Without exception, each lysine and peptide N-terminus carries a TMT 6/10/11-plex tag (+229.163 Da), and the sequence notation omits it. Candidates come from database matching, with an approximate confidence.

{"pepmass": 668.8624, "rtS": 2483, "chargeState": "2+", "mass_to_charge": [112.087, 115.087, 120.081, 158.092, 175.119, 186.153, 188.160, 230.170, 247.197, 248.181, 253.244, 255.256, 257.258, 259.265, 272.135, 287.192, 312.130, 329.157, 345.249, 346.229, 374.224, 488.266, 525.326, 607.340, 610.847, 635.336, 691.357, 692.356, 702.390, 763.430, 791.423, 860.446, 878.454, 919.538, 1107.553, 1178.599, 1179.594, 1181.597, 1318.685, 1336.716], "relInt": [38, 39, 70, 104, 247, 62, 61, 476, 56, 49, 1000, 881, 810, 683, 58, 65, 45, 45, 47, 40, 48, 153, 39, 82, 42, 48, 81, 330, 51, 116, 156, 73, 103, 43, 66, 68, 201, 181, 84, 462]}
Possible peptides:
1) GSNFGVSIGNR, probability 0.99
Matched intensity: 38%
From protein: 3-cyanoalanine hydratase (KIW84_074379, A0A9D4VSN1)
Position in protein: 95-105
Precursor neutral mass: 1335.710 Da
Order not shown by the fragments: I8-N10
Explained peaks: 175.12 y1 | 702.39 y7 | 287.19 b1 | 374.22 b2 | 488.27 b3 | 635.34 b4 | 692.36 b5 | 791.42 b6 | 878.45 b7 | 158.09 y1-NH3 | 272.14 y2-NH3 | 329.16 y3-NH3 | 860.45 b7-H2O | 346.23 a2 | 607.34 a4 | 763.43 a6 | 1336.72 precursor | 112.09 immonium R-NH3 | 120.08 immonium F | 230.17 intact tag

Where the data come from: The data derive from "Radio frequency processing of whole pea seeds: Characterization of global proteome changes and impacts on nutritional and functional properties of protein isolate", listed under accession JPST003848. The sample derives from Lathyrus oleraceus subsp. oleraceus. Sample conditions: material: seed protein isolate. Digestion of the proteins employed trypsin. Which instrument? Q Exactive.